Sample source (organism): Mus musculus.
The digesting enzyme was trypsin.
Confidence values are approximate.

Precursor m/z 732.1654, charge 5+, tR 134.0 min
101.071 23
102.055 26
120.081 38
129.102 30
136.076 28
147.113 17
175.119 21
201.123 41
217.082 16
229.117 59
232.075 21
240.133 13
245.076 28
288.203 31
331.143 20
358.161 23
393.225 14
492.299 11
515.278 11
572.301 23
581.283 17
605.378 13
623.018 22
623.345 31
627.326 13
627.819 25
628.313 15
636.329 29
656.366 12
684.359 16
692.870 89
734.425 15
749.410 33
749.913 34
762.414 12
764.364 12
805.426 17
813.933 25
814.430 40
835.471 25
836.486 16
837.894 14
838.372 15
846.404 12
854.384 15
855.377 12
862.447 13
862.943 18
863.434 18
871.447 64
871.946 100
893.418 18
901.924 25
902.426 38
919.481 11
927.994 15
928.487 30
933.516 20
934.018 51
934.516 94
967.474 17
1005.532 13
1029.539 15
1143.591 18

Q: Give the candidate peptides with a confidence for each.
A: AC(+57.02)VIHGTDLKDFTSEQIDEILQNH(+57.02)TEIVFAR
Confidence in the match: 90%
Close rivals: none

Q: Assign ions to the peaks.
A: imm Q = 101.071; imm E = 102.055; imm F = 120.081; y1 = 175.119; internal-DL-CO = 201.123; internal-TD = 217.082; internal-DL = 229.117; b2 = 232.075; internal-DE = 245.076; b3 = 331.143; internal-IDE = 358.161; y3 = 393.225; y4 = 492.299; y8²⁺ = 515.278; y9²⁺ = 572.301; b5 = 581.283; y5 = 605.378; y10-H2O²⁺ = 627.326; y10-NH3²⁺ = 627.819; y10²⁺ = 636.329; y11-NH3²⁺ = 684.359; y11²⁺ = 692.870; y6 = 734.425; y12²⁺ = 749.410; y12²⁺ M+1 = 749.913; b14-H2O²⁺ = 764.364; y13-NH3²⁺ = 805.426; y13²⁺ = 813.933; y13²⁺ M+1 = 814.430; y7 = 835.471; b15²⁺ = 837.894; b8 = 854.384; y14-H2O²⁺ = 862.447; y14-NH3²⁺ = 862.943; y14²⁺ = 871.447; y14²⁺ M+1 = 871.946; b16-NH3²⁺ = 893.418; b16²⁺ = 901.924; b16²⁺ M+1 = 902.426; y15-NH3²⁺ = 919.481; y15²⁺ = 927.994; y15²⁺ M+1 = 928.487; b9 = 967.474; y8 = 1029.539; y9 = 1143.591

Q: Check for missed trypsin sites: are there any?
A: No cut occurred after K10, so the count is 1.

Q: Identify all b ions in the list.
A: b2, b3, b5, b8, b9, b15 and b16.